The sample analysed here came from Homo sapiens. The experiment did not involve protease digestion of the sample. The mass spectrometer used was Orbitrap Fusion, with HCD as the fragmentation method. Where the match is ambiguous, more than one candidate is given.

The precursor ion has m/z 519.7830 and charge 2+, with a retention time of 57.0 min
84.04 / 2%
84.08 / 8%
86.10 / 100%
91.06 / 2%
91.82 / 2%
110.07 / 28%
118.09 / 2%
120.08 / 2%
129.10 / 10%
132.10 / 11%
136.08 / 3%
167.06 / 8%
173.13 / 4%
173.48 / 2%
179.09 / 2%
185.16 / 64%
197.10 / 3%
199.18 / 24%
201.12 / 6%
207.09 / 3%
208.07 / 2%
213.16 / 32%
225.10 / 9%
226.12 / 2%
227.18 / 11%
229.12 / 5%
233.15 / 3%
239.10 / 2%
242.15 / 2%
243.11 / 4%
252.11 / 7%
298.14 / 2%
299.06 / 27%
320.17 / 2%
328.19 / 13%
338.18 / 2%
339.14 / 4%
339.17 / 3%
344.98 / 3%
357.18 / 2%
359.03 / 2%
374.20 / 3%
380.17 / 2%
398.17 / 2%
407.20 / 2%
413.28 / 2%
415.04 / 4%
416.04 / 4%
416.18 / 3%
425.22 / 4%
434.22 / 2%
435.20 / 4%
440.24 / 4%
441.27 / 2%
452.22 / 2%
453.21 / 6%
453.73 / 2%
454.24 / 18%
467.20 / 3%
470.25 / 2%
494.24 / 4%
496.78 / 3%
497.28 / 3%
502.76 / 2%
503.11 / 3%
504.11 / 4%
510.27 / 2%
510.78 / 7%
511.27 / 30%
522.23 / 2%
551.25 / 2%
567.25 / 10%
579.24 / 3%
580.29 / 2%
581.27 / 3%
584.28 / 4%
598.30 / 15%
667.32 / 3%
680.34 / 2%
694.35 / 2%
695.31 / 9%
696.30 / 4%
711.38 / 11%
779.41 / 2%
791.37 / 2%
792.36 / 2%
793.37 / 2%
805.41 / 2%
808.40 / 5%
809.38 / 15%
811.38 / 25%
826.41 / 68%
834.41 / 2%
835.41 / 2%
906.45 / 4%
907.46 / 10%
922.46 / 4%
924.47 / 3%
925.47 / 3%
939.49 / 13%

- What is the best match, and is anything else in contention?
    VLDLSHNQL, 0.99

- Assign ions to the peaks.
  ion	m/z
y1	132.10
y3	374.20
y5	598.30
y6	711.38
y7	826.41
y8	939.49
y8++	470.25
b2	213.16
b3	328.19
b4	441.27
b7	779.41
b8	907.46
b8++	454.24
y2-H2O	242.15
y3-NH3	357.18
y4-NH3	494.24
y5-H2O	580.29
y5-NH3	581.27
y6-NH3	694.35
y7-H2O	808.40
y7-NH3	809.38
y8-NH3	922.46
a2	185.16
a4	413.28
parent-H2O++	510.78
int. LS-CO	173.13
int. SH-CO	197.10
int. LS	201.12
int. SH-H2O	207.09
int. SH	225.10
int. LD	229.12
int. NQ	243.11
int. HN	252.11
int. LSH-H2O	320.17
int. LSH	338.18
int. SHN	339.14
int. HNQ	380.17
int. LSHN	452.22
int. DLSH	453.21
int. SHNQ	467.20
imm Q-NH3	84.04
imm L/I	86.10
imm H	110.07

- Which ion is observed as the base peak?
  At m/z 86.10: imm L/I, corresponding to the immonium ion of leucine or isoleucine.